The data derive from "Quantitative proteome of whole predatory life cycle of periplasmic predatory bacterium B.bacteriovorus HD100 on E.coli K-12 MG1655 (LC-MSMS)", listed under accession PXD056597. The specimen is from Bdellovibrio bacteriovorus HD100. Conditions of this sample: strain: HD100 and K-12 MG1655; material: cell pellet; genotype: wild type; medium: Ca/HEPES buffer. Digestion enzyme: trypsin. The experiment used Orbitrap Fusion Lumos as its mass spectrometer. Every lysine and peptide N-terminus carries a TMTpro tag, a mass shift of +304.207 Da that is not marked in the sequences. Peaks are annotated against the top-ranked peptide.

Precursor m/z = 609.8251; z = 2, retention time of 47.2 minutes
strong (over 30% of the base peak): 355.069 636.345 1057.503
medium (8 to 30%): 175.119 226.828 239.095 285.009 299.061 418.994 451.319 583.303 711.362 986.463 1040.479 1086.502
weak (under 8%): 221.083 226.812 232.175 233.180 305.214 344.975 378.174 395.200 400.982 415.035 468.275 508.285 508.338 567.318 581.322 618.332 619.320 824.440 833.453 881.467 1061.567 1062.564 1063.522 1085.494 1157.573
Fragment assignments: 175.12 -> y(1) +R, 395.20 -> y(3) +GY, 508.29 -> y(4) +I, 636.35 -> y(5) +Q, 468.28 -> b(1) +Y, 583.30 -> b(2) +D, 711.36 -> b(3) +Q, 824.44 -> b(4) +I, 881.47 -> b(5) +G, 378.17 -> y(3)-NH3, 619.32 -> y(5)-NH3, 305.21 -> whole tag
Match: YDQIGYR - 0.65; or YDQLGYR - 0.30